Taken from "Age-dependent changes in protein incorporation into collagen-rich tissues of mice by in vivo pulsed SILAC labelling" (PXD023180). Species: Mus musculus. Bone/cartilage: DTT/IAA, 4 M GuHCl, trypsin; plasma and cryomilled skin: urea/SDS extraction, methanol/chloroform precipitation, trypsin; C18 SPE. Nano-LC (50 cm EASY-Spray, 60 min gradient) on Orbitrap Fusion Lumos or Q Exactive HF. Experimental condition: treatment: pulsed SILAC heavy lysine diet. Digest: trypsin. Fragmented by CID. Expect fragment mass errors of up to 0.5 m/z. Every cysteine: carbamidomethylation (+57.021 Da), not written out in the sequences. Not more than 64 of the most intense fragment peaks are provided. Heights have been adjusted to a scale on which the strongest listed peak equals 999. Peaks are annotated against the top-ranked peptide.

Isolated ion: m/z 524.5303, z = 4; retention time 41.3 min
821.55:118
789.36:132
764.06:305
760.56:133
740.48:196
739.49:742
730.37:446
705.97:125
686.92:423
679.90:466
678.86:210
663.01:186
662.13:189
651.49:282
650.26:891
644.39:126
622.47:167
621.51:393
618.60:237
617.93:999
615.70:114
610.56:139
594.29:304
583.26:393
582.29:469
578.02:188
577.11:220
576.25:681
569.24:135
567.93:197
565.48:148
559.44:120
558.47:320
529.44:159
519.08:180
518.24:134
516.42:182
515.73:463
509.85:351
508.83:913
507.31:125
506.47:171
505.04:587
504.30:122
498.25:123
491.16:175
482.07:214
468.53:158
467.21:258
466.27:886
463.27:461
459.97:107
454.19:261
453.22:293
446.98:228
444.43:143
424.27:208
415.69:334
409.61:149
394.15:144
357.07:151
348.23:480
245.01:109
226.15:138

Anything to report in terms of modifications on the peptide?
Affirmative: oxidation on M1.

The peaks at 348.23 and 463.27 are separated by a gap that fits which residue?
Here the gap is 115.04, a match for aspartate (D) with its residue mass of 115.03.

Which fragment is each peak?
245.01 (b2), 348.23 (y3), 453.22 (b4-17 or b12^3), 463.27 (y4), 558.47 (b10^2), 569.24 (b5), 576.25 (y5), 577.11 (y5 13C), 617.93 (y16^3), 650.26 (y17^3), 678.86 (b12^2), 739.49 (y6), 740.48 (y6 13C), 760.56 (b13^2), 764.06 (y13^2)

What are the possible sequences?
M[+15.9949]PPKVPQAIHQLYLDSNK
Confidence: 99%

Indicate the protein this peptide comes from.
Prolargin (Prelp, Q9JK53), residues 232 to 249.

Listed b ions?
b2, b5, b10, b12 and b13.

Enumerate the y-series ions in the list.
y3, y4, y5, y6, y13, y16 and y17.

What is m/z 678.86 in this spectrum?
m/z 678.86 corresponds to b12^2, i.e. the first 12 residues (MPPKVPQAIHQL), charge 2+.